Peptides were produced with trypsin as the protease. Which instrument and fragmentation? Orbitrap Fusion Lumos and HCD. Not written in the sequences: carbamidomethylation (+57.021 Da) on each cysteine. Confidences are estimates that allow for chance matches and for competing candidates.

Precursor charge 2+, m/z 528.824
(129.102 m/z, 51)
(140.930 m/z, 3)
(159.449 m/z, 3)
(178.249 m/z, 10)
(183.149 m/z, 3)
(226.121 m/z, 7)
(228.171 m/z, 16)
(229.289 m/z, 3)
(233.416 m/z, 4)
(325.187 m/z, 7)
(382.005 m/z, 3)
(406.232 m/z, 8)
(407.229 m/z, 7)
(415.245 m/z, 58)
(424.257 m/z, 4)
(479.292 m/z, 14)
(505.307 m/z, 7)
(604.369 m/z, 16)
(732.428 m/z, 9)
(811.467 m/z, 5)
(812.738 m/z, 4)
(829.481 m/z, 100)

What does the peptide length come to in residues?
10 residues in total.

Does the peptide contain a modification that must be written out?
No reportable modification.

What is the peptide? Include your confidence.
* VKPQVVTTGK (99%)

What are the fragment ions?
406.23 y4, 604.37 y6, 732.43 y7, 829.48 y8, 415.25 y8 2+, 479.29 y9 2+, 228.17 b2, 129.10 y1-H2O, 811.47 y8-H2O, 226.12 int(PQ), 325.19 int(PQV), 424.26 int(PQVV)

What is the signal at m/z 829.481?
The ion y8 accounts for m/z 829.481: the last 8 residues (PQVVTTGK), charge 1+.

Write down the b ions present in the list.
b2.

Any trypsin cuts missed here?
The peptide contains none.